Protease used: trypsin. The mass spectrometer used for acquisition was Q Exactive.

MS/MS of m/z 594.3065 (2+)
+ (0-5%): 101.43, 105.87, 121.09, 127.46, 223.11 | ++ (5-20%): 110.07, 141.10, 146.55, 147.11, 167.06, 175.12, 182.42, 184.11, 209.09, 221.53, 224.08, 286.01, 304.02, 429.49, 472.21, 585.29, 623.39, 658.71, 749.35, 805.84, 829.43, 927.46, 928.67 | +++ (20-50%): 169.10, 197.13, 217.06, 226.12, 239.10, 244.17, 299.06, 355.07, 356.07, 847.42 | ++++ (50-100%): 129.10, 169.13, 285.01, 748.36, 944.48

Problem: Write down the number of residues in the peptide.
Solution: The peptide is 9 residues long.

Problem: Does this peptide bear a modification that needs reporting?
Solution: Yes. What should be reported: carbamidomethylation on C8.

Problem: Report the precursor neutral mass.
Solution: First m/z − 1.00728, then × 2: 1186.598 Da.

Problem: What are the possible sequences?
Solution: {"DKPVYLHC[Carbamidomethyl]R": 0.99}

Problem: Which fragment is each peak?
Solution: Imm-H = 110.07; y1 = 175.12; b2-H2O = 226.12; y3 = 472.21; y4 = 585.29; y5 = 748.36; y6 = 847.42; y7-NH3 = 927.46; y7 = 944.48

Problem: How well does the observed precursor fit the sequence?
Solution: Taking 594.3031 as the calculated m/z, the error equals +5.7 ppm.

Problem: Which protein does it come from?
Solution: Coenzyme A disulfide reductase (TPE_2679, S6A585, Treponema pedis), residues 504 to 512.

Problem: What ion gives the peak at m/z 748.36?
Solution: m/z 748.36 is y5: the last 5 residues (YLHCR), charge 1+.

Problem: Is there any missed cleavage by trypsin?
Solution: No missed sites.